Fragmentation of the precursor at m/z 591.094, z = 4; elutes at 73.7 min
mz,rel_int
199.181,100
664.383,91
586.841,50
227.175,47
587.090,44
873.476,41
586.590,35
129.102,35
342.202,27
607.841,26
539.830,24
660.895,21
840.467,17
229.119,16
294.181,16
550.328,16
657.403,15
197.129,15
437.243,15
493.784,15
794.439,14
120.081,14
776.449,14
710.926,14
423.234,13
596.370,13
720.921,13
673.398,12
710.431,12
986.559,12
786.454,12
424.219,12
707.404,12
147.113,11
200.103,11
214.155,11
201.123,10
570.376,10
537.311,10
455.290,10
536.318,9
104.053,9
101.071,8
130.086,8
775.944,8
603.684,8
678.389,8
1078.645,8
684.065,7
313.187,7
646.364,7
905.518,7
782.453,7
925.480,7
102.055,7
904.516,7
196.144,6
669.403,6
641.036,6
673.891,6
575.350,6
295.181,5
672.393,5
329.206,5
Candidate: QLAQIKEMVELPLRHPALFK [very high]
Modifications: none | Theoretical neutral mass: 2360.3402 Da | Explained intensity: 47% | Protein: Transitional endoplasmic reticulum ATPase (VCP, P55072) | Protein positions: 212-231 | Species: Homo sapiens
Fragment annotation:
* 101.071 = a1
* 102.055 = imm(E)
* 104.053 = imm(M)
* 120.081 = imm(F)
* 129.102 = y1-H2O
* 130.086 = y1-NH3
* 147.113 = y1
* 214.155 = a2
* 294.181 = y2
* 295.181 = b3-H2O
* 313.187 = b3
* 342.202 = internal VEL
* 423.234 = b4-H2O
* 424.219 = b4-NH3
* 536.318 = b5-H2O
* 539.830 = y9²⁺
* 575.350 = y5
* 586.590 = precursor-H2O⁴⁺
* 586.841 = precursor-NH3⁴⁺
* 587.090 = precursor-NH3⁴⁺+i
* 596.370 = y10²⁺
* 641.036 = y16³⁺
* 660.895 = y11²⁺
* 672.393 = internal PLRHPA
* 707.404 = y18³⁺
* 710.431 = y12²⁺
* 710.926 = y12²⁺+i
* 775.944 = y13²⁺
* 776.449 = y13²⁺+i
* 794.439 = b7-NH3
* 840.467 = y14²⁺
* 904.516 = y15²⁺
* 925.480 = b8-NH3
* 1078.645 = y9

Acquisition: Taxonomy: Homo sapiens. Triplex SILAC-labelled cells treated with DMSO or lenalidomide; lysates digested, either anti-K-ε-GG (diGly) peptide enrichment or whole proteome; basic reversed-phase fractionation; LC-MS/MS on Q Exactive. The sample: extract: whole proteome; method: triplex SILAC (light/medium/heavy), basic reversed-phase fractionation, Q Exactive; silac mix: light DMSO, medium lenalidomide 1 uM, heavy lenalidomide 10 uM; fraction: 08. The proteins underwent trypsin digestion. Frag. method: HCD.